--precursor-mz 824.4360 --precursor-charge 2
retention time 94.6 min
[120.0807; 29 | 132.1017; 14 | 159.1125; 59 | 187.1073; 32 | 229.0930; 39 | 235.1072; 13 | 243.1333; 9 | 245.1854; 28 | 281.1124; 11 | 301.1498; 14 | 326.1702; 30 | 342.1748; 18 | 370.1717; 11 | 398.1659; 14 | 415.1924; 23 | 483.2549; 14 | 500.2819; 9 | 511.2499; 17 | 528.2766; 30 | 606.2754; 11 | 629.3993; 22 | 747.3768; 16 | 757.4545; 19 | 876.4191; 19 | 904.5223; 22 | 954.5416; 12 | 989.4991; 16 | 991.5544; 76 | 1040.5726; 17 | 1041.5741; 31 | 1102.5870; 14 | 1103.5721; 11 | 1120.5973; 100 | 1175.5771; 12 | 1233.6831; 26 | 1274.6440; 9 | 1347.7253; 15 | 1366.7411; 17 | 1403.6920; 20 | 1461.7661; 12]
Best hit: SVNNLESFQRVELL (0.99)
Mods: none | Precursor error: -3.2 ppm | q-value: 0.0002 | Species: Homo sapiens | Precursor neutral mass: 1646.857 Da
Interpreted peaks: 132.10 y1, 245.19 y2, 629.40 y5, 757.45 y6, 904.52 y7, 991.55 y8, 1120.60 y9, 1233.68 y10, 1347.73 y11, 1461.77 y12, 187.11 b2, 301.15 b3, 415.19 b4, 528.28 b5, 1175.58 b10, 1274.64 b11, 1403.69 b12, 1102.59 y9-H2O, 1103.57 y9-NH3, 398.17 b4-NH3, 511.25 b5-NH3, 159.11 a2, 500.28 a5, 229.09 int. NN, 235.11 int. SF, 243.13 int. LE, 342.17 int. NNL, 120.08 imm F

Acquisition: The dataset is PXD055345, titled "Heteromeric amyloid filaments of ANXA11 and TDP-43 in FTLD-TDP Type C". The sample originates from Homo sapiens. Sample details: material: prefrontal cortex, sarkosyl-insoluble filament extract; clinical group: FTLD-TDP type C; extract: sarkosyl-insoluble, chymotrypsin digest; fraction: 4. Protease for the digest: chymotrypsin. Fragment spectra were generated by HCD and measured on Q Exactive Plus.